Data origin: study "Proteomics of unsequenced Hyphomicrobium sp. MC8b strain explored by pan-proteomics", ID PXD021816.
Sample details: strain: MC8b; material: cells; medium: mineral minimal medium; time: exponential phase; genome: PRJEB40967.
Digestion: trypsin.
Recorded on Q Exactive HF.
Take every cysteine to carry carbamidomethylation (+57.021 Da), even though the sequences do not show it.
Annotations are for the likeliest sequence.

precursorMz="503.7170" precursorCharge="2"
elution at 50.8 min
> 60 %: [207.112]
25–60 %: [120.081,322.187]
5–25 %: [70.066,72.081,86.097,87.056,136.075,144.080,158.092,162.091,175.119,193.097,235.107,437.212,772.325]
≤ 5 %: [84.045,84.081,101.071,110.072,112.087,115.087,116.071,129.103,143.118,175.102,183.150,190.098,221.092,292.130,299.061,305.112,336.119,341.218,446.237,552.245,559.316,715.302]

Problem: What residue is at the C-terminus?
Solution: That is arginine (R).

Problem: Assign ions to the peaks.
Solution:
175.119	y1 +R
322.187	y2 +F
437.212	y3 +D
552.245	y4 +D
715.302	y5 +Y
772.325	y6 +G
235.107	b2 +SF
292.130	b3 +G
158.092	y1-NH3
207.112	a2
193.097	GY-CO internal
221.092	GY internal
336.119	GYD internal
112.087	imm R-NH3
120.081	imm F
136.075	imm Y

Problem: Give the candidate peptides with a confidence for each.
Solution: {"SFGYDDFR": 0.99}

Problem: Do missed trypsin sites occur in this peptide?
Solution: Missed sites: 0.